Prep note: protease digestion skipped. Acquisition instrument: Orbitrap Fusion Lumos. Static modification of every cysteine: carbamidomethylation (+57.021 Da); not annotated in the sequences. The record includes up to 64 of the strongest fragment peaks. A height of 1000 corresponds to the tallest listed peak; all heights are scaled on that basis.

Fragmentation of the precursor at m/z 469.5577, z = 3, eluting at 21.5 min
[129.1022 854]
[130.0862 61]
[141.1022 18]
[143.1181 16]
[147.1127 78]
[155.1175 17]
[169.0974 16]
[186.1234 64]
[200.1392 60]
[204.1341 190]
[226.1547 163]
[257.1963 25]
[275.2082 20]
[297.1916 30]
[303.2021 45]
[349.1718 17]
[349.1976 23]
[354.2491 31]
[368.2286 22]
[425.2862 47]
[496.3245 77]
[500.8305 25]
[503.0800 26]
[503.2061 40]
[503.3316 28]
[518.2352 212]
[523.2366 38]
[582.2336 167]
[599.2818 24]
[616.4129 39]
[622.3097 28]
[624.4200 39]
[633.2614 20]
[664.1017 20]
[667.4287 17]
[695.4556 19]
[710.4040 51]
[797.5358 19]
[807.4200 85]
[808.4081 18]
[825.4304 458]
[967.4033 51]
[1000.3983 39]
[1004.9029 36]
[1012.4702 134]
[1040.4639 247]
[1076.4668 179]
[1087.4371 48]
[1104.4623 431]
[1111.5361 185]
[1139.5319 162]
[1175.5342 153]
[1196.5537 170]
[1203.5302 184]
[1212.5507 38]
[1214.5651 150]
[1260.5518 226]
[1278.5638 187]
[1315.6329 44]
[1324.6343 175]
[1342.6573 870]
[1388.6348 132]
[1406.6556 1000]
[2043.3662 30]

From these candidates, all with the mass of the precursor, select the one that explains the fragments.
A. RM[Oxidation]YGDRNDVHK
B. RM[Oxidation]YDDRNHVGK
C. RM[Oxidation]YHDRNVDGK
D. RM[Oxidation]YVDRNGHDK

B, RM[Oxidation]YDDRNHVGK. The counts of b and y ions that match are 2 for A, 10 for B, 4 for C and 2 for D.

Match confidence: very strong
Matched peaks: 147.1127 (y1), 204.1341 (y2), 303.2021 (y3), 710.4040 (y6), 825.4304 (y7), 582.2336 (b4), 967.4033 (b7), 1104.4623 (b8), 1203.5302 (b9), 1260.5518 (b10), 129.1022 (y1-18), 130.0862 (y1-17), 186.1234 (y2-18), 807.4200 (y7-18), 808.4081 (y7-17), 518.2352 (b4-64), 633.2614 (b5-64), 1040.4639 (b8-64), 1087.4371 (b8-17), 1139.5319 (b9-64), 1196.5537 (b10-64), 1076.4668 (a8), 1175.5342 (a9), 1406.6556 (prec), 523.2366 (internal DRNH)